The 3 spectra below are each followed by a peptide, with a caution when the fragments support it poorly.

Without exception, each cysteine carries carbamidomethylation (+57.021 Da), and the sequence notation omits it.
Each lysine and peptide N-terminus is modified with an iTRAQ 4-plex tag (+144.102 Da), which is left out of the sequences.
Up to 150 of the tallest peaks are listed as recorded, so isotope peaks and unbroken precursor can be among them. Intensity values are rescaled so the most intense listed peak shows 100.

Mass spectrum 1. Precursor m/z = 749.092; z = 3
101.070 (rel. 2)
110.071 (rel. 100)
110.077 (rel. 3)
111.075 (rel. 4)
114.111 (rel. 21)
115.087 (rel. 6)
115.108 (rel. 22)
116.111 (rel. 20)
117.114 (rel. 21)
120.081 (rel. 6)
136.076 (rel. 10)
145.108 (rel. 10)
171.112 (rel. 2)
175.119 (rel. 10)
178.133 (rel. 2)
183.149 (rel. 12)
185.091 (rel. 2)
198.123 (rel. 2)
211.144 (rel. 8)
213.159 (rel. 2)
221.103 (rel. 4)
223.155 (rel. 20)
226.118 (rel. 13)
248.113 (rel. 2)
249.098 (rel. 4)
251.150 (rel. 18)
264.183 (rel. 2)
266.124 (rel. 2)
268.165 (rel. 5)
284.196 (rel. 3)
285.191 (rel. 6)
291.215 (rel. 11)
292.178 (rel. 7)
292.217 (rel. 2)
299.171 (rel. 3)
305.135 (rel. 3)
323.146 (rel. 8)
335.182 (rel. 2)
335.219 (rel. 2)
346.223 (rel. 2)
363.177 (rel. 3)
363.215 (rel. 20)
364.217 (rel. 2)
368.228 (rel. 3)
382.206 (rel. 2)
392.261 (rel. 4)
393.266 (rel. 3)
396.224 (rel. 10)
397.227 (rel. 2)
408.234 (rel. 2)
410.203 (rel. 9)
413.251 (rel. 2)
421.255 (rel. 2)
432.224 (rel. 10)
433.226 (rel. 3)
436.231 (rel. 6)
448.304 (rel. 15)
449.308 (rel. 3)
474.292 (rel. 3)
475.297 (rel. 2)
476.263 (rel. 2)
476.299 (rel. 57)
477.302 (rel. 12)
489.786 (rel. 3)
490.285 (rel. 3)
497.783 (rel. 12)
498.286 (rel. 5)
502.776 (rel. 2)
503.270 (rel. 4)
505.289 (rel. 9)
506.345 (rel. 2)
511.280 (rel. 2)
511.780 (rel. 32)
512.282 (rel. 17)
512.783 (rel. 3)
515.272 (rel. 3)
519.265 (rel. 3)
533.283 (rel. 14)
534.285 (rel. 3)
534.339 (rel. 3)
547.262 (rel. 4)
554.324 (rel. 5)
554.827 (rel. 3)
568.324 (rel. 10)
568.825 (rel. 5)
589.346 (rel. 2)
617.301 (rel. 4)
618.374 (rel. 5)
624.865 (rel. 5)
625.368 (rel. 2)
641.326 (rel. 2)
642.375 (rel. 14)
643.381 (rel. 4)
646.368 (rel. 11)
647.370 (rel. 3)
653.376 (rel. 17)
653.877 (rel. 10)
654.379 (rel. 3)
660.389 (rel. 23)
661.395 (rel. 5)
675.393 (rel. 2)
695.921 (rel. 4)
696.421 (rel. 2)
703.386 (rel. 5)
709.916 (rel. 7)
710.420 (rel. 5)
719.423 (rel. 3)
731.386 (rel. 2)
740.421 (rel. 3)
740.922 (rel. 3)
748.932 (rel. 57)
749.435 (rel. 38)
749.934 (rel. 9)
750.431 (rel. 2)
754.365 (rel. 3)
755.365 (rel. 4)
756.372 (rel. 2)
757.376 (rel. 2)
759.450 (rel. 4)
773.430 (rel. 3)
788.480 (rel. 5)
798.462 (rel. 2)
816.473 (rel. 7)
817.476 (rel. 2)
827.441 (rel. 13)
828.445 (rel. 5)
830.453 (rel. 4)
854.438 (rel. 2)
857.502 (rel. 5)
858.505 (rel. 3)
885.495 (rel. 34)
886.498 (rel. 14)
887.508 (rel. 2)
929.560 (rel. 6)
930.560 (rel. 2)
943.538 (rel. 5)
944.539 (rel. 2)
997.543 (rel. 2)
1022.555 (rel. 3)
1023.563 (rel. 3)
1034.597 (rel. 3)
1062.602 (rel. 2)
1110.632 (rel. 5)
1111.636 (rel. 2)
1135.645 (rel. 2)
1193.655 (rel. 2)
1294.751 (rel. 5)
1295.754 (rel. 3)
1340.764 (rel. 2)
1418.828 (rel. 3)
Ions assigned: 101.070 imm. Q, 110.071 imm. H, 111.075 imm. H+i, 114.111 reporter ion, 115.108 reporter ion, 116.111 reporter ion, 117.114 reporter ion, 120.081 imm. F, 136.076 imm. Y, 145.108 intact tag, 171.112 int(LG), 183.149 int(LP-CO), 185.091 int(PS), 198.123 int(PQ-CO), 211.144 int(LP), 223.155 int(HI-CO), 226.118 int(PQ), 251.150 int(HI), 264.183 a1, 266.124 int(QH), 268.165 int(GLP), 284.196 int(ILG), 292.178 b1, 299.171 int(IGQ), 323.146 int(GQH), 335.219 a2, 363.177 int(PQH), 363.215 b2, 364.217 b2+i, 396.224 int(PIGQ), 397.227 int(PIGQ)+i, 410.203 int(PSPQ), 421.255 int(HILG), 432.224 y3, 433.226 y3+i, 436.231 int(IGQH), 448.304 a3, 449.308 a3+i, 476.263 int(PQHI), 476.299 b3, 477.302 b3+i, 502.776 b8-H2O(2+), 503.270 b8-NH3(2+), 511.780 b8(2+), 512.282 b8(2+)+i, 512.783 b8(2+)+2i, 533.283 int(PIGQH), 534.285 int(PIGQH)+i, 547.262 int(PSPQH), 568.324 b9(2+), 568.825 b9(2+)+i, 589.346 int(PQHIL), 617.301 y5, 624.865 b10(2+), 625.368 b10(2+)+i, 642.375 b5-H2O, 643.381 b5-H2O+i, 646.368 int(PQHILG), 647.370 int(PQHILG)+i, 653.376 b11(2+), 653.877 b11(2+)+i, 654.379 b11(2+)+2i, 660.389 b5, 661.395 b5+i, 709.916 b12(2+), 710.420 b12(2+)+i, 827.441 y7, 828.445 y7+i, 857.502 a7, 858.505 a7+i, 885.495 b7, 886.498 b7+i, 887.508 b7+2i, 997.543 y9, 1022.555 b8, 1023.563 b8+i, 1110.632 y10, 1111.636 y10+i, 1135.645 b9, 1418.828 b12
ID: FALPSPQHILGLPIGQHIY
Est. probability: 0.99

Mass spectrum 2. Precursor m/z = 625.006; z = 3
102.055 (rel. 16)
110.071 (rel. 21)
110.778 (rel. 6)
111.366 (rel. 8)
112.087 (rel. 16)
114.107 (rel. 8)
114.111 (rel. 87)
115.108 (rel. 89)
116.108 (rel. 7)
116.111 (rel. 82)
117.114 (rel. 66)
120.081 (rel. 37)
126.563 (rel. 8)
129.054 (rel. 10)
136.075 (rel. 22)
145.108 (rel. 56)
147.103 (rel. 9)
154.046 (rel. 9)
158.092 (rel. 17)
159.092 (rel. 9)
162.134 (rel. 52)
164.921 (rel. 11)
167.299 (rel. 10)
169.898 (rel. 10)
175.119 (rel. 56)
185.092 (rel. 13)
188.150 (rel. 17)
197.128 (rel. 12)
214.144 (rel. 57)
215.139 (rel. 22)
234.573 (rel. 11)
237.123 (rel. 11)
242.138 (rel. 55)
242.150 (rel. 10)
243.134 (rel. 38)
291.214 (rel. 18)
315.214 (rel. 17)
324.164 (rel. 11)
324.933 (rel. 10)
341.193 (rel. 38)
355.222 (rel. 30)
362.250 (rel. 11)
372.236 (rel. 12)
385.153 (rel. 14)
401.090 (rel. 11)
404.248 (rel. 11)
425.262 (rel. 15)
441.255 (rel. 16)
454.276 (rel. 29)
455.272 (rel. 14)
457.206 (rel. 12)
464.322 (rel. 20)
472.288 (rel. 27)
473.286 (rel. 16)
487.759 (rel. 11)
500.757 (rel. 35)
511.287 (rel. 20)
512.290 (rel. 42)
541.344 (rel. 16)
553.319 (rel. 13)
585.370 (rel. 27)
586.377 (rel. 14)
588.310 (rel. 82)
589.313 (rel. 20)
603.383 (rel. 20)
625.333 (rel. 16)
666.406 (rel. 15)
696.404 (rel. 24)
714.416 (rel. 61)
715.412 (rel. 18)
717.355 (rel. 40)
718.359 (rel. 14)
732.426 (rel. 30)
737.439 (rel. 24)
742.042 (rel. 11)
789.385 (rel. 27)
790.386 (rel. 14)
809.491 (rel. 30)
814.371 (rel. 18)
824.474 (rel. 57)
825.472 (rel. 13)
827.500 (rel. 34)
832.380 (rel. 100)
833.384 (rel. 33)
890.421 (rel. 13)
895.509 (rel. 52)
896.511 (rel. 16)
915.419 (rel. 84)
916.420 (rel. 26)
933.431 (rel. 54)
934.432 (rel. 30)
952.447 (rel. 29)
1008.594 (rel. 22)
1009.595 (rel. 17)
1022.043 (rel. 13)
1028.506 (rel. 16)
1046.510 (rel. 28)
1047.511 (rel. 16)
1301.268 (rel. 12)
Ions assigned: none
ID: no confident match

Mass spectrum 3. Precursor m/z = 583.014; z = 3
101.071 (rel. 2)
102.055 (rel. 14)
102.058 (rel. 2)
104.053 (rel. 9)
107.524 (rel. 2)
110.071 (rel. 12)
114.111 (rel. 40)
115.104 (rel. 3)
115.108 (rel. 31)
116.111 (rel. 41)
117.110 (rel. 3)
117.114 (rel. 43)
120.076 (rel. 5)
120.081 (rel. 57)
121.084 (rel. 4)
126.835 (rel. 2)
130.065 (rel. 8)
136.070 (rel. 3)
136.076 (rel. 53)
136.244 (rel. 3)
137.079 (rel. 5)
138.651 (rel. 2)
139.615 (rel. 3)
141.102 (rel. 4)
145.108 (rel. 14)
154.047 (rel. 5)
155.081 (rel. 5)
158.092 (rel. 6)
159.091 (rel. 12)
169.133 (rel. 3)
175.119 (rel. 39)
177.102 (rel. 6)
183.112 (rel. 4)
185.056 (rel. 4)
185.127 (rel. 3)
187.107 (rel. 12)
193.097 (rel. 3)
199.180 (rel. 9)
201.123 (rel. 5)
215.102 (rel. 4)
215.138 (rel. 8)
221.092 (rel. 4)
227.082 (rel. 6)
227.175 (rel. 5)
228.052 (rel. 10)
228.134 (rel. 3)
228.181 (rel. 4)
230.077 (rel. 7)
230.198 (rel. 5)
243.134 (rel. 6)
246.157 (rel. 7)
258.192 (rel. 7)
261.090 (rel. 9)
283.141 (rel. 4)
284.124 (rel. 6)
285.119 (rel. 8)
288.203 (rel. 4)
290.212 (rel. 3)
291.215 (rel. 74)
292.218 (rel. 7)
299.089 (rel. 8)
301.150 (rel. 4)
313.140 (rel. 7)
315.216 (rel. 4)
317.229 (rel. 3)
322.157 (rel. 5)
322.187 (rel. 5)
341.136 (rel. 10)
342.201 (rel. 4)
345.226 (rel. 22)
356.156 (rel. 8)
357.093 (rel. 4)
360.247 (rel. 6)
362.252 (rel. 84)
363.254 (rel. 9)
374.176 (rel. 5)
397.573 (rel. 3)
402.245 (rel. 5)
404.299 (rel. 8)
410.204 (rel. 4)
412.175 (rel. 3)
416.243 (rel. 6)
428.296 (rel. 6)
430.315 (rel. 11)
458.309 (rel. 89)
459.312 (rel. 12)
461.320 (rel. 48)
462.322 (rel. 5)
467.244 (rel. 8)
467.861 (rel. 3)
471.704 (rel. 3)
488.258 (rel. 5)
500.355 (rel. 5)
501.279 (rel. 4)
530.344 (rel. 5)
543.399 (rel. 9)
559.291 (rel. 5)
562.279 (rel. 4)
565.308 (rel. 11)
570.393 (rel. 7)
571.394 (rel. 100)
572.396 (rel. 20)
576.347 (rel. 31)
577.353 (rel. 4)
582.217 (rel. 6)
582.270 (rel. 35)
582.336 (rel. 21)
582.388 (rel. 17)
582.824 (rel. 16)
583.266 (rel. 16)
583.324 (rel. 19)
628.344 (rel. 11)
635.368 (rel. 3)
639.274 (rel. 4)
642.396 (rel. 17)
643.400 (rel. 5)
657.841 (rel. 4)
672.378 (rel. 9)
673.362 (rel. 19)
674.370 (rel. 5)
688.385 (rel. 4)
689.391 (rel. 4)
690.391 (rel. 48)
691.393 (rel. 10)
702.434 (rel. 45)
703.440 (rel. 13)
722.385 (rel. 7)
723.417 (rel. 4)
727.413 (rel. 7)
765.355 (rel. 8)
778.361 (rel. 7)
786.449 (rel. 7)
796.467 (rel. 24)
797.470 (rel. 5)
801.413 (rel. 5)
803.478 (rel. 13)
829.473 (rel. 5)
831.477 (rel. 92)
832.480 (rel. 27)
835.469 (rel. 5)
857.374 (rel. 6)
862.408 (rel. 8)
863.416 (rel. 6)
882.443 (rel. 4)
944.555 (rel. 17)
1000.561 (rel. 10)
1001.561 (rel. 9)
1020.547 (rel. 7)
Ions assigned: 102.055 imm. E, 104.053 imm. M, 114.111 reporter ion, 115.104 reporter ion, 115.108 reporter ion, 116.111 reporter ion, 117.110 reporter ion, 117.114 reporter ion, 145.108 intact tag, 187.107 int(N[Deamidated]V-CO), 199.180 int(LI-CO), 215.102 int(N[Deamidated]V), 215.138 int(EL-CO), 227.175 int(LI), 228.134 int(IN), 230.077 int(NN[Deamidated]), 243.134 int(EL), 246.157 b1, 261.090 int(ME), 291.215 y1, 292.218 y1+i, 317.229 a2, 345.226 b2, 362.252 y2, 363.254 y2+i, 374.176 int(IME), 402.245 y6(2+), 430.315 a3, 458.309 b3, 459.312 b3+i, 461.320 y3, 462.322 y3+i, 543.399 a4, 571.394 b4, 572.396 b4+i, 576.347 y4, 577.353 y4+i, 673.362 y5-NH3, 674.370 y5-NH3+i, 690.391 y5, 691.393 y5+i, 702.434 b5, 703.440 b5+i, 786.449 y6-NH3, 803.478 y6, 831.477 b6, 832.480 b6+i, 944.555 b7
ID: TVLIMELINN[Deamidated]VAK
Est. probability: 0.99

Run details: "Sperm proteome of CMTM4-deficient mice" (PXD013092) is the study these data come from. Sample species: Mus musculus. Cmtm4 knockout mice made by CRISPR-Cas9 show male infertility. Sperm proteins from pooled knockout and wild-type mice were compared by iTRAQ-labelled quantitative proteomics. Protein digestion was performed with trypsin. Recorded on Q Exactive.